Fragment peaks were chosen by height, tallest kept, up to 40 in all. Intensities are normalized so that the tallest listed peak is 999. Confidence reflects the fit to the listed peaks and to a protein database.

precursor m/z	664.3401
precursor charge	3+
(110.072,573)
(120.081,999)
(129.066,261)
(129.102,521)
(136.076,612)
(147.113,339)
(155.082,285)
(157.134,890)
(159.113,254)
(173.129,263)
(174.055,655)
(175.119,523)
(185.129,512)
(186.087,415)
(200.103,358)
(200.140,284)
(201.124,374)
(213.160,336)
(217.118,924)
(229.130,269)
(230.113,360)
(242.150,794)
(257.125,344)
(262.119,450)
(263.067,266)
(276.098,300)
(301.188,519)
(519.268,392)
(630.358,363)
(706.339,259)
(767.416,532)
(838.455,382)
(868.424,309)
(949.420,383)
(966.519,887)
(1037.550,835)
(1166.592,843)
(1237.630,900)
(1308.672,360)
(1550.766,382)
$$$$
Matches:
#1 ALGAGAGGGAAAEAGAAHAAELAR (confidence 99%)
Mods: none; Chemical formula: C82H135N29O29; Calculated mass: 1989.9980 Da; Error: +0.2 ppm; Share of listed intensity explained: 53%; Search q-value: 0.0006; Source protein: Receptor-mediated endocytosis protein 6 homolog isoform X1 (LOC118263073, A0A9R0EWY9); Protein positions: 1312-1335; Taxon: Spodoptera frugiperda; Precursor neutral mass: 1989.998 Da
Peak identities:
110.072 → imm. H
129.066 → internal-GA
157.134 → a2
175.119 → y1
185.129 → b2
186.087 → internal-GAG
200.103 → internal-AGA
229.130 → y2-NH3
242.150 → b3
257.125 → internal-GAGA
630.358 → y6
767.416 → y7
838.455 → y8
966.519 → y10
1037.550 → y11
1166.592 → y12
1237.630 → y13
1308.672 → y14
1550.766 → y18

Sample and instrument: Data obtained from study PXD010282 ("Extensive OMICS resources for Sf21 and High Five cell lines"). The study's record names Spodoptera frugiperda and Trichoplusia ni. The sample: strain: Sf21; material: cells; extract: tryptic peptides, high pH reversed-phase prefractionated; method: MaxQuant Andromeda peak list, HCD FTMS. The protease here was trypsin. Peaks come from MaxQuant's processed lists, in which most multiply charged fragments are given as 1+.